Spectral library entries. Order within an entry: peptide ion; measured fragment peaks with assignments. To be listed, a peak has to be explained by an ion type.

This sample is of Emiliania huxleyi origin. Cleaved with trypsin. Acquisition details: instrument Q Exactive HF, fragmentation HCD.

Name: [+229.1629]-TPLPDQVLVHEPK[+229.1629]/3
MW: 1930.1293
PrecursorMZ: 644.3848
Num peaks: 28
102.055 33 imm. E
110.072 233 imm. H
213.087 96 internal PD
230.170 756 cleaved tag
237.135 50 internal VH
239.114 47 internal HE-CO
249.098 78 internal HE-H2O
267.109 69 internal HE
303.223 45 a1
331.218 105 b1
341.146 154 internal PDQ
359.249 23 y1-NH3
366.177 21 internal VHE
370.219 31 y4²⁺
376.276 586 y1
440.214 17 internal PDQV
455.318 19 y2-H2O
473.329 999 y2
513.360 58 a3
541.355 354 b3
584.361 85 y3-H2O
602.371 39 y3
722.406 22 y4-NH3
739.430 36 y4
753.434 52 b5
881.493 113 b6
980.562 41 b7
1093.645 19 b8
ID confidence: 0.99

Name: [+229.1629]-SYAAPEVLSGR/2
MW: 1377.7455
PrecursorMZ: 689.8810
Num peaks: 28
112.087 43 imm. R-NH3
136.076 51 imm. Y
157.109 22 y1-H2O
158.093 143 y1-NH3
175.119 227 y1
215.114 26 y2-NH3
230.170 999 cleaved tag
232.141 27 y2
289.208 59 a1
302.146 40 y3-NH3
317.203 150 b1
319.172 25 y3
326.171 78 internal PEV
432.256 19 y4
452.271 52 a2
462.256 19 b2-H2O
480.266 97 b2
523.309 32 a3
531.325 82 y5
551.303 137 b3
594.345 24 a4
622.340 173 b4
757.421 48 y7
828.459 19 y8
848.439 73 b6
899.496 33 y9
947.508 39 b7
1062.560 29 y10
ID confidence: 0.99